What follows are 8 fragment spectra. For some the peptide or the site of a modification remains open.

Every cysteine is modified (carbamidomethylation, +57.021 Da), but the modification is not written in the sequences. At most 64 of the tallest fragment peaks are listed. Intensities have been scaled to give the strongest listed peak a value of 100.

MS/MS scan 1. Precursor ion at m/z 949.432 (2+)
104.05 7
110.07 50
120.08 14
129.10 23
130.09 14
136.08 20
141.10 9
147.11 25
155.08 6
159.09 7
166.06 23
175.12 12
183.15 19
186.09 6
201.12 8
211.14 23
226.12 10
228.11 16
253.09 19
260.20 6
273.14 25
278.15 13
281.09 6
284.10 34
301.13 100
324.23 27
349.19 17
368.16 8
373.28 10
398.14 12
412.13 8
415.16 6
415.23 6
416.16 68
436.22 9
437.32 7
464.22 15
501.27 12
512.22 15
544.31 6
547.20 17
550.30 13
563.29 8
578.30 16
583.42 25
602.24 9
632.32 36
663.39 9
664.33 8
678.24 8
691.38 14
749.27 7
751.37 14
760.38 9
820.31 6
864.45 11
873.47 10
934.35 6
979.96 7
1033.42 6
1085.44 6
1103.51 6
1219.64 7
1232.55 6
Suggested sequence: YHDMMAANVLSTVDAMK via the M+1 peak (prob. 99%)
Molecular formula: C80H129N21O26S3
Calculated monoisotopic mass: 1895.8580 Da
Matched intensity: 53%
Bond coverage: 15 of 16
Peak labels: 104.05 -> immonium M | 110.07 -> immonium H | 129.10 -> y(1)-H2O | 130.09 -> y(1)-NH3 | 136.08 -> immonium Y | 147.11 -> y(1) | 186.09 -> internal AN | 201.12 -> internal LS | 253.09 -> internal HD | 273.14 -> a(2) | 278.15 -> y(2) | 301.13 -> b(2) | 349.19 -> y(3) | 398.14 -> b(3)-H2O | 416.16 -> b(3) | 464.22 -> y(4) | 547.20 -> b(4) | 563.29 -> y(5) | 664.33 -> y(6) | 678.24 -> b(5) | 749.27 -> b(6) | 751.37 -> y(7) | 820.31 -> b(7) | 864.45 -> y(8) | 934.35 -> b(8) | 1033.42 -> b(9) | 1219.64 -> y(12)

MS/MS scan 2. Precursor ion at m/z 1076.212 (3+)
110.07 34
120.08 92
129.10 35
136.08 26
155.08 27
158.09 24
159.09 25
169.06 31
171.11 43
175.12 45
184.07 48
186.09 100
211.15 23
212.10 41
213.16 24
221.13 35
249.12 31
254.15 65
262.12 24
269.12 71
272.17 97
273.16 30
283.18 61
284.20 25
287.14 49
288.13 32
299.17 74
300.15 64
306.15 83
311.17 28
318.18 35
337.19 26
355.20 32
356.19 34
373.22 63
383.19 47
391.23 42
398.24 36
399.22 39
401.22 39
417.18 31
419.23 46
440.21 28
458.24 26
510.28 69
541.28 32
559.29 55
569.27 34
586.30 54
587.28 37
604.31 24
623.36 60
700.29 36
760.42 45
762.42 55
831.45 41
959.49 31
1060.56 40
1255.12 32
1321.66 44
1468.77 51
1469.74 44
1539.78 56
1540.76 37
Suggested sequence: GQTFGLIGPGVEMADVLAFN[Deamidated]FTQAHLHTPR via the M+1 peak (prob. 65%); GQTFGLIGPGVEMADVLAFNFTQAHLHTPR via the M+2 peak (prob. 20%)
Peak labels for the leading candidate: 110.07 -> immonium H | 120.08 -> immonium F | 155.08 -> internal GP | 158.09 -> a(2) | 169.06 -> b(2)-NH3 | 171.11 -> internal GL | 175.12 -> y(1) | 186.09 -> b(2) | 212.10 -> internal GPG | 213.16 -> internal VL | 221.13 -> internal TF-CO | 249.12 -> internal TF | 254.15 -> internal PGV | 269.12 -> b(3)-H2O | 272.17 -> y(2) | 284.20 -> internal GLI | 287.14 -> b(3) | 288.13 -> internal TFG-H2O | 306.15 -> internal TFG | 311.17 -> internal GPGV | 318.18 -> internal FGL | 356.19 -> y(3)-NH3 | 373.22 -> y(3) | 383.19 -> internal PGVE | 399.22 -> internal ADVL | 417.18 -> b(4)-NH3 | 419.23 -> internal TFGL | 510.28 -> y(4) | 586.30 -> b(6)-H2O | 587.28 -> b(6)-NH3 | 604.31 -> b(6) | 623.36 -> y(5) | 760.42 -> y(6) | 831.45 -> y(7) | 1060.56 -> y(9) | 1255.12 -> y(23)++ | 1469.74 -> y(12) | 1540.76 -> y(13)

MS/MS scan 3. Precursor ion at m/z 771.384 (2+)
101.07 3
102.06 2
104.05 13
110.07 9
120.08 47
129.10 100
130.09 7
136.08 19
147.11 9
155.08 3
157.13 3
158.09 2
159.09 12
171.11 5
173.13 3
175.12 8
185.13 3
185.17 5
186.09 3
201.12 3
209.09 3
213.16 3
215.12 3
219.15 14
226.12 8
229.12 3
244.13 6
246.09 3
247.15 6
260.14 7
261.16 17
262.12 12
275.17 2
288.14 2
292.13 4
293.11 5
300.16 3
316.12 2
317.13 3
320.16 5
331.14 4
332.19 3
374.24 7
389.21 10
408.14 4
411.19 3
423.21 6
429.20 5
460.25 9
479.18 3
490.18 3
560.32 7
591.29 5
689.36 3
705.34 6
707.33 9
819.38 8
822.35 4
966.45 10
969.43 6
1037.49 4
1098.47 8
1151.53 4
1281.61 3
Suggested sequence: MKYEDAIEWLNK via the M+2 peak (prob. 99%)
Molecular formula: C70H106N16O21S
Calculated monoisotopic mass: 1538.7439 Da
Matched intensity: 44%
Bond coverage: 7 of 11
Peak labels: 102.06 -> immonium E | 104.05 -> immonium M | 129.10 -> y(1)-H2O | 130.09 -> y(1)-NH3 | 136.08 -> immonium Y | 147.11 -> y(1) | 159.09 -> immonium W | 244.13 -> y(2)-NH3 | 260.14 -> b(2) | 261.16 -> y(2) | 374.24 -> y(3) | 408.14 -> internal YED | 423.21 -> b(3) | 479.18 -> internal YEDA | 560.32 -> y(4) | 689.36 -> y(5)

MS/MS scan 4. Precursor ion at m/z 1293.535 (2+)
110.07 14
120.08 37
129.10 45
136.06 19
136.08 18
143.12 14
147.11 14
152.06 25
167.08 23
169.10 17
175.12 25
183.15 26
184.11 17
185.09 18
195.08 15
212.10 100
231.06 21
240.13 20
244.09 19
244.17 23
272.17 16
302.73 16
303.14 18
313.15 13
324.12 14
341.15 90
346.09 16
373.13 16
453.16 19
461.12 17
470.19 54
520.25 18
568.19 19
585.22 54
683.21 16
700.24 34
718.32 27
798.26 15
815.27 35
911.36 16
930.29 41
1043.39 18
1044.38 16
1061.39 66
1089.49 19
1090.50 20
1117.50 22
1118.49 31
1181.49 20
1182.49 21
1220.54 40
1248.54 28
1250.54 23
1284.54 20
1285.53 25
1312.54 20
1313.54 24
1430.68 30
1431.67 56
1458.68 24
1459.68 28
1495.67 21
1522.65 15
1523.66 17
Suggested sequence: YRAEM[Oxidation]DEAAQMPLPNEEDDDDL via the M+3 peak (prob. 60%)
Peak labels: 136.08 -> immonium Y | 303.14 -> b(2)-NH3 | 520.25 -> b(4) | 718.32 -> b(6)-CH4SO | 911.36 -> b(7) | 1043.39 -> y(9)-H2O | 1044.38 -> y(9)-NH3 | 1061.39 -> y(9) | 1117.50 -> b(10)-CH4SO | 1118.49 -> b(10)-CH4SO M+1 | 1181.49 -> b(10) | 1182.49 -> b(10) M+1 | 1248.54 -> b(11)-CH4SO | 1284.54 -> a(11) | 1285.53 -> a(11) M+1 | 1312.54 -> b(11) | 1313.54 -> b(11) M+1 | 1522.65 -> b(13) | 1523.66 -> b(13) M+1

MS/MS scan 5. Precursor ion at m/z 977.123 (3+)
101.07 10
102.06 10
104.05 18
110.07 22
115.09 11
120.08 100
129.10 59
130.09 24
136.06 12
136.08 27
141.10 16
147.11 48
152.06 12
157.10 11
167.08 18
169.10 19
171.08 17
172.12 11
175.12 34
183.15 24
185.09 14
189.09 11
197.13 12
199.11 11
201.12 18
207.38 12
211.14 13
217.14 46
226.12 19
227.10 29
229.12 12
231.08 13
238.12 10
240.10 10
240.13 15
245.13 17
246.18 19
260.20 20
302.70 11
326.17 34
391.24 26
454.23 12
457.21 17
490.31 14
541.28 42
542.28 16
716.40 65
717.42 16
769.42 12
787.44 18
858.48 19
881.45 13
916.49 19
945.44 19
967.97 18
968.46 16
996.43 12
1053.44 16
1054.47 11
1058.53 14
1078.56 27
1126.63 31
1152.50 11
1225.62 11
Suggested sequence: MLDNKDEVLTTM[Oxidation]AGS[Phospho]FGYAAPEVMLK via the M+2 peak (prob. 50%); MLDNKDEVLTT[Phospho]M[Oxidation]AGSFGYAAPEVMLK via the M+2 peak (prob. 20%); MLDNKDEVLT[Phospho]TM[Oxidation]AGSFGYAAPEVMLK via the M+2 peak (prob. 15%)
Peak labels for the leading candidate: 102.06 -> immonium E | 104.05 -> immonium M | 120.08 -> immonium F | 129.10 -> y(1)-H2O | 130.09 -> y(1)-NH3 | 136.08 -> immonium Y | 147.11 -> y(1) | 217.14 -> a(2) | 240.13 -> internal AAP | 245.13 -> b(2) | 260.20 -> y(2) | 326.17 -> internal PEV | 391.24 -> y(3) | 457.21 -> internal PEVM | 490.31 -> y(4) | 716.40 -> y(6) | 769.42 -> y(7)-H2O | 787.44 -> y(7) | 858.48 -> y(8) | 945.44 -> b(8) | 1058.53 -> b(9) | 1078.56 -> y(10) | 1225.62 -> y(11)

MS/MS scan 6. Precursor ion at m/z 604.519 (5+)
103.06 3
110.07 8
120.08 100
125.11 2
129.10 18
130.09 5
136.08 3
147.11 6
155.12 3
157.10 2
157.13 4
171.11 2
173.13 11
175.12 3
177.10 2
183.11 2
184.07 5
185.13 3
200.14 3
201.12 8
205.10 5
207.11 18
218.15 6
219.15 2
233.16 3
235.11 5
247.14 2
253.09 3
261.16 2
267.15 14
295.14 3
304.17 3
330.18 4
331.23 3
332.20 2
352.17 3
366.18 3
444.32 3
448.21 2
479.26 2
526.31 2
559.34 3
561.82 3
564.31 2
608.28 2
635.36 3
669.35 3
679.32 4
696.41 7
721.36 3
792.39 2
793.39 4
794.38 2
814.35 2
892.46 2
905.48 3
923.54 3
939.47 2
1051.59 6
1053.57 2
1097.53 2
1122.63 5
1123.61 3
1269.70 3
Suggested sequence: LSFFGVFDGHGGDKVALFAGANIHDIIAK via the M+2 peak (prob. 90%)
Molecular formula: C141H210N36O38
Calculated monoisotopic mass: 3015.5607 Da
Matched intensity: 83%
Bond coverage: 12 of 28
Peak labels: 110.07 -> immonium H | 120.08 -> immonium F | 129.10 -> y(1)-H2O | 130.09 -> y(1)-NH3 | 147.11 -> y(1) | 157.10 -> internal GV | 157.13 -> internal AL-CO | 171.11 -> internal VA | 173.13 -> a(2) | 177.10 -> internal FG-CO | 183.11 -> b(2)-H2O | 185.13 -> internal AL | 200.14 -> y(2)-H2O | 201.12 -> b(2) | 205.10 -> internal FG | 207.11 -> internal SF-CO | 218.15 -> y(2) | 219.15 -> internal VF-CO | 233.16 -> internal LF-CO | 235.11 -> internal SF | 247.14 -> internal VF | 253.09 -> internal HD | 261.16 -> internal LF | 267.15 -> internal FF-CO | 295.14 -> internal FF | 304.17 -> internal FGV | 330.18 -> b(3)-H2O | 331.23 -> y(3) | 332.20 -> y(9)+++ | 352.17 -> internal FFG | 366.18 -> internal IHD | 444.32 -> y(4) | 479.26 -> internal IHDI | 559.34 -> y(5) | 561.82 -> y(11)++ | 635.36 -> y(12)++ | 696.41 -> y(6) | 923.54 -> y(8) | 939.47 -> b(18)-NH3++ | 1051.59 -> y(10) | 1122.63 -> y(11) | 1269.70 -> y(12)

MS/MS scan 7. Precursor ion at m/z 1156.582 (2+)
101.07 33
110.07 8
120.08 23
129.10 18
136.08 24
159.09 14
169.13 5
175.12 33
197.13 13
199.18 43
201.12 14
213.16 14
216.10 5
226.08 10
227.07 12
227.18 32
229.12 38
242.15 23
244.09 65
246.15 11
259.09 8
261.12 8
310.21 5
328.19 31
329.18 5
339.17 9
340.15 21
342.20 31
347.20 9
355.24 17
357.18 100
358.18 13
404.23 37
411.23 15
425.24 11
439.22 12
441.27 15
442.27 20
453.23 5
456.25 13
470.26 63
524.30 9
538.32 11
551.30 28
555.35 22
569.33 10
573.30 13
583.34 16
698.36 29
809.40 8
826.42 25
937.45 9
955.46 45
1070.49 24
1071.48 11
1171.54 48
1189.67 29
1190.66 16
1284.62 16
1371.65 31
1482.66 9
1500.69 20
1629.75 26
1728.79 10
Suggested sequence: ILQDLVEESLTDEQFFGTAR via the M+1 peak (prob. 99%)
Molecular formula: C102H159N25O36
Calculated monoisotopic mass: 2310.1380 Da
Matched intensity: 76%
Bond coverage: 18 of 19
Peak labels: 101.07 -> immonium Q | 120.08 -> immonium F | 175.12 -> y(1) | 199.18 -> a(2) | 201.12 -> internal SL | 213.16 -> internal LV | 216.10 -> internal QD-CO | 227.18 -> b(2) | 229.12 -> internal DL | 242.15 -> internal LQ | 244.09 -> internal QD | 246.15 -> y(2) | 259.09 -> internal EE | 328.19 -> internal DLV | 342.20 -> internal LVE | 347.20 -> y(3) | 355.24 -> b(3) | 357.18 -> internal LQD | 404.23 -> y(4) | 442.27 -> a(4) | 453.23 -> b(4)-NH3 | 456.25 -> internal QDLV | 470.26 -> b(4) | 551.30 -> y(5) | 555.35 -> a(5) | 583.34 -> b(5) | 698.36 -> y(6) | 809.40 -> y(7)-NH3 | 826.42 -> y(7) | 937.45 -> y(8)-H2O | 955.46 -> y(8) | 1070.49 -> y(9) | 1171.54 -> y(10) | 1284.62 -> y(11) | 1371.65 -> y(12) | 1500.69 -> y(13) | 1629.75 -> y(14) | 1728.79 -> y(15)

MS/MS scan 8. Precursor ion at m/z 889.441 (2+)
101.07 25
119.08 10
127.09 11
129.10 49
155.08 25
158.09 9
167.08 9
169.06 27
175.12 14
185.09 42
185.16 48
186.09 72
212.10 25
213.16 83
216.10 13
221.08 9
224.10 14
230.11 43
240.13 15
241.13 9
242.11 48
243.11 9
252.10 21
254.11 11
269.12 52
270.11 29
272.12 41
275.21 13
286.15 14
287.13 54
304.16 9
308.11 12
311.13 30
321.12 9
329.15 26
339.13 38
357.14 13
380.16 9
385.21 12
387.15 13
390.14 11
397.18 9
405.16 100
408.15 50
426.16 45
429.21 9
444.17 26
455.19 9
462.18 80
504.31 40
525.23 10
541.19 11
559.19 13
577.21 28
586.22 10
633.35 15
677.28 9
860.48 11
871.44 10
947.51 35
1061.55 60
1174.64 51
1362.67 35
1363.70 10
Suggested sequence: ANTQGMINSNLETQKK via the M+1 peak (prob. 65%); ANTQ[Deamidated]GMINSNLETQKK (prob. 25%)
Peak labels for the leading candidate: 101.07 -> immonium Q | 129.10 -> y(1)-H2O | 158.09 -> a(2) | 169.06 -> b(2)-NH3 | 186.09 -> b(2) | 269.12 -> b(3)-H2O | 270.11 -> b(3)-NH3 | 275.21 -> y(2) | 287.13 -> b(3) | 397.18 -> b(4)-H2O | 429.21 -> internal INSN | 455.19 -> b(5)-NH3 | 504.31 -> y(4) | 586.22 -> b(6)-NH3 | 633.35 -> y(5) | 860.48 -> y(7) | 947.51 -> y(8) | 1061.55 -> y(9) | 1174.64 -> y(10)

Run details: Organism of origin: Neurospora crassa. Digestion: trypsin. Spectrometer: Q Exactive.